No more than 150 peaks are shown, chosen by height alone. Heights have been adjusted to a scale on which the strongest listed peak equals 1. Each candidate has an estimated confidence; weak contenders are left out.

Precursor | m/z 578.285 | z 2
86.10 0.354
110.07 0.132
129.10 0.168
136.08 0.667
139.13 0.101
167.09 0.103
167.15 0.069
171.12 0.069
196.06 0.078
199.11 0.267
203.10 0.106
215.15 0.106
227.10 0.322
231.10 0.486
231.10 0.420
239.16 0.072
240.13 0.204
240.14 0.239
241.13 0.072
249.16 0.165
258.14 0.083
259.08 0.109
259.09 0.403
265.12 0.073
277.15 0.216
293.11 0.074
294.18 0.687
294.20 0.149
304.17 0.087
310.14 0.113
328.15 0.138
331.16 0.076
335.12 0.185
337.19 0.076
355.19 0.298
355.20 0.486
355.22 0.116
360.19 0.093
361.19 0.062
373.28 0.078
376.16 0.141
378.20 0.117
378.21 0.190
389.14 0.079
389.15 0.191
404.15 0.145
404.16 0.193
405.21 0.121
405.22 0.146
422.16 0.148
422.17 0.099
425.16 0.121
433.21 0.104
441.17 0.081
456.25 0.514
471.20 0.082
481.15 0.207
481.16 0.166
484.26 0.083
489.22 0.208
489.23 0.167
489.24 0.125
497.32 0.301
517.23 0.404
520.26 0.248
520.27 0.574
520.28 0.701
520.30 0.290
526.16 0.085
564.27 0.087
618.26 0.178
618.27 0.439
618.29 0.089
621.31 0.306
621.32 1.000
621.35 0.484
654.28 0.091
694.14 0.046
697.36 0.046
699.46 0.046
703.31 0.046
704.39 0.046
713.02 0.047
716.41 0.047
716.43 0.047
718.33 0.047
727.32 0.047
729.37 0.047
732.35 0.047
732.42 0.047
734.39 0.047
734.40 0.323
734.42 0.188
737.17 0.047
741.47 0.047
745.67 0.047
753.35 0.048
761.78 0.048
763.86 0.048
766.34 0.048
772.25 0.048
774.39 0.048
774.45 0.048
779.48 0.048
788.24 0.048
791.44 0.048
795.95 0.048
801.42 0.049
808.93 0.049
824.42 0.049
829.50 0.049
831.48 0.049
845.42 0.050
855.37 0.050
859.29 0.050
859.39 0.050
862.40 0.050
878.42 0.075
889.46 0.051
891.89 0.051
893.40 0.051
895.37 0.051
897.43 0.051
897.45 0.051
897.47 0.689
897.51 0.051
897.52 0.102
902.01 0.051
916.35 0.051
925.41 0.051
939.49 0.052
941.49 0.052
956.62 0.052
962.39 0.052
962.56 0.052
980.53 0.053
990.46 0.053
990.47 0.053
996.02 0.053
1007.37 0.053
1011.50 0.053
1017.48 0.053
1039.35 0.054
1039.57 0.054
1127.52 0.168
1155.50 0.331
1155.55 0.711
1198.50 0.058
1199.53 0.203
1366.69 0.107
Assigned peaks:
y5+ 621.32
y4+ 520.28
y7+ 897.47
y2+ 294.18
imm Y 136.08
a2+ 231.10
b5-H2O+ 618.27
b4-H2O+ 517.23
b2+ 259.09
imm L/I 86.10
y6+ 734.40
y2-NH3+ 277.15
b3+ 422.16
b3-H2O+ 404.15
int(TPE) 328.15
y3-H2O+ 405.21
int(TPE-H2O) 310.14
b8+ 990.47
b7+ 862.40
y6-H2O+ 716.41
Peptide call: EEYITPEKF
Chance of being right: 99%
Competing matches: nothing close
Elemental formula: C54H78N10O18; Share of listed intensity explained: 32%; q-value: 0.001; Protein: Lipoyl synthase, mitochondrial (LIAS, O43766); Observed mass: 1154.555 Da

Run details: The sample analysed here came from Homo sapiens. Sample conditions: strain: LCL 721.220; material: B-lymphoblast cell line; genotype: HLA-B*44:05 with tapasin; extract: MHC class I immunoaffinity purified peptides, acid eluted; fraction: 6. A protease was not used on the sample before the peptides were measured. The data come from TripleTOF 5600.